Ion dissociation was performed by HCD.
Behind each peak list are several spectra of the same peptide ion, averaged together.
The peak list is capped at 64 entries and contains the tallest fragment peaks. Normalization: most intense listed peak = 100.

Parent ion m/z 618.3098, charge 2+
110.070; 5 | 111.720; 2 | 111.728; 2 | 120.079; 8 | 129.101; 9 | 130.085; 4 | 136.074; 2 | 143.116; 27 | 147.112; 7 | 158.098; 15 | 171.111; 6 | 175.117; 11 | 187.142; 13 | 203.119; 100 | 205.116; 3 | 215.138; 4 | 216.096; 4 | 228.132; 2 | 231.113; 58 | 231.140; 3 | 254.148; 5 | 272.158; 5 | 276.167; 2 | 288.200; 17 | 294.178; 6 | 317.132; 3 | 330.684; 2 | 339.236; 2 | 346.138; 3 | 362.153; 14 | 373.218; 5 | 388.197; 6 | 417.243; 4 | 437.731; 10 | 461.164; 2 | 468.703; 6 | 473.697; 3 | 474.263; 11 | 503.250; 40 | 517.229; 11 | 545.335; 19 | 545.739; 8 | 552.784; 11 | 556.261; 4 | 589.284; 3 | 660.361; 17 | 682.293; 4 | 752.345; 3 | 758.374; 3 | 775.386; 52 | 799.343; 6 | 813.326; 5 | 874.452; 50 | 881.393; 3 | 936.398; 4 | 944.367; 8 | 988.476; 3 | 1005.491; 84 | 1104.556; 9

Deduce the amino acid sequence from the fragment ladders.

From precursor m/z 618.3098 and charge 2+, the neutral mass comes to 1234.605 Da.

y series from the C-terminal end, starting value H2O + H+ (19.018):
y1 175.117: +156.099 = R
y2 288.200: +113.083 = L/I
y3 417.243: +129.043 = E
y4 545.335: +128.092 = K
y5 660.361: +115.026 = D
y6 775.386: +115.025 = D
y7 874.452: +99.066 = V
y8 1005.491: +131.039 = M
y9 1104.556: +99.065 = V
Mass difference, last y ion to MH+: 131.06 = M

b ladder (N-terminus first), start = proton (1.007):
b2 231.113: +230.106 = a gap (could be E + T, or M + V, in either order)
b3 362.153: +131.040 = M

The matched peptide reads MVMVDDKELR and has a calculated mass of 1234.605 Da. The masses do not tell L from I, so that choice is not read from the ladders.

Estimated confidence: 99%
Marked peaks:
175.117: y1
288.200: y2
417.243: y3
545.335: y4
660.361: y5
330.684: y5++
775.386: y6
388.197: y6++
874.452: y7
437.731: y7++
1005.491: y8
503.250: y8++
1104.556: y9
552.784: y9++
231.113: b2
362.153: b3
203.119: a2
346.138: int MVD
461.164: int MVDD